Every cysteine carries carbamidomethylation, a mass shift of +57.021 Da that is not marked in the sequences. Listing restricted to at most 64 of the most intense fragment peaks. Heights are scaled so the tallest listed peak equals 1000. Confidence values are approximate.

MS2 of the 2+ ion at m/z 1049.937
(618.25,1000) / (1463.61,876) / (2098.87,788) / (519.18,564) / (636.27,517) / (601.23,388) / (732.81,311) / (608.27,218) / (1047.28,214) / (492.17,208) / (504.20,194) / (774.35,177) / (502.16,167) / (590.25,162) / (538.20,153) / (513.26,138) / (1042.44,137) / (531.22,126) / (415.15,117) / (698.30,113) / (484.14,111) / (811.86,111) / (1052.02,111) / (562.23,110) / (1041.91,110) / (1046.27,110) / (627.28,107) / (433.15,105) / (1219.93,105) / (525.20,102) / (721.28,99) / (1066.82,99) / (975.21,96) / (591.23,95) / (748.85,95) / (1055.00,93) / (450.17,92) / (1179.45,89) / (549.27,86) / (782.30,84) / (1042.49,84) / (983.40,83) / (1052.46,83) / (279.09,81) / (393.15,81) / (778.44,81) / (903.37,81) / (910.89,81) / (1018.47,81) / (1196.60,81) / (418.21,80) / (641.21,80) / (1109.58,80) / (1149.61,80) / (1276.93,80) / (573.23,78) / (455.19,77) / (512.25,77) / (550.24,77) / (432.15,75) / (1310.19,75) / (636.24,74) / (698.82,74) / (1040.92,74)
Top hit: DYNGSVPSDDQFFDSFMK (0.90)
Mods: none
Molecular formula: C93H127N21O33S
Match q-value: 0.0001
Labelled peaks: 512.25 (y4), 627.28 (y5), 774.35 (y6), 1463.61 (y12), 910.89 (y16^2), 279.09 (b2), 393.15 (b3), 450.17 (b4), 636.27 (b6), 432.15 (b4-H2O), 519.18 (b5-H2O), 618.25 (b6-H2O), 608.27 (a6), 1040.92 (parent-H2O^2), 2098.87 (parent), 415.15 (int PSDD)

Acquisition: Organism(s): Flavobacterium johnsoniae. Experimental condition: medium: CYE medium. The peptides come from proteins digested with trypsin. The peptides were measured on timsTOF Pro.